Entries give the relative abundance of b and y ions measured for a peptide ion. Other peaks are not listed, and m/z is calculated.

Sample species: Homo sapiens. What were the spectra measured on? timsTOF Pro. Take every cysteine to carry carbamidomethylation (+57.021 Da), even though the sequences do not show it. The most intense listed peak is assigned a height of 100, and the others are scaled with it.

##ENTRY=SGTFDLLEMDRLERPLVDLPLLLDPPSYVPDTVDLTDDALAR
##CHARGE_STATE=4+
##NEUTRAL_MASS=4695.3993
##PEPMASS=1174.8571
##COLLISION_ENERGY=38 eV
#peak_mz, rel. int., Ion
701.346, 100, y13(2+)
750.881, 61, y14(2+)
972.981, 59, y18(2+)
987.012, 50, b17(2+)
989.490, 28, y9
1088.558, 17, y10
1304.633, 40, y12
1376.733, 44, b24(2+)
1401.686, 28, y13

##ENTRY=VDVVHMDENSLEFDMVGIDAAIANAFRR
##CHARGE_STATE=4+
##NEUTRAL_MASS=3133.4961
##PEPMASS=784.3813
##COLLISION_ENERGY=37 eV
#peak_mz, rel. int., Ion
314.171, 82, b3
495.286, 45, y9(2+)
550.298, 51, b5
552.799, 96, y10(2+)
563.745, 80, b10(2+)
637.852, 84, y12(2+)
681.339, 43, b6
687.386, 47, y13(2+)
752.906, 100, y14(2+)
758.343, 69, b13(2+)
796.366, 39, b7
810.420, 96, y15(2+)
883.954, 74, y16(2+)
948.475, 50, y17(2+)
1005.017, 80, y18(2+)
1039.451, 53, b9
1048.533, 62, y19(2+)
1105.555, 63, y20(2+)
1126.483, 39, b10

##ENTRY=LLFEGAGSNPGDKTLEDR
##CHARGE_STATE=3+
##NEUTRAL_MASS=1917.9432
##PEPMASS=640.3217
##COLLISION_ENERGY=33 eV
#peak_mz, rel. int., Ion
515.762, 87, y9(2+)
532.273, 41, y4
644.810, 50, y12(2+)
680.329, 58, y13(2+)
708.839, 100, y14(2+)
761.415, 62, y6
773.361, 63, y15(2+)
846.895, 80, y16(2+)
1030.516, 48, y9

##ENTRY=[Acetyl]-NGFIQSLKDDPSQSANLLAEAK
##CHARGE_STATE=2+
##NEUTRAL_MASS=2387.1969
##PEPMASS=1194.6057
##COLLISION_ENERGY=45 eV
#peak_mz, rel. int., Ion
347.193, 100, y3
418.230, 50, y4
531.314, 49, y5
644.398, 60, y6
758.441, 78, y7
916.510, 23, y9
930.504, 50, b8
1131.600, 44, y11
1160.558, 44, b10
1228.653, 19, y12
1343.680, 25, y13
1344.643, 8, b12
1458.707, 48, y14
1472.702, 73, b13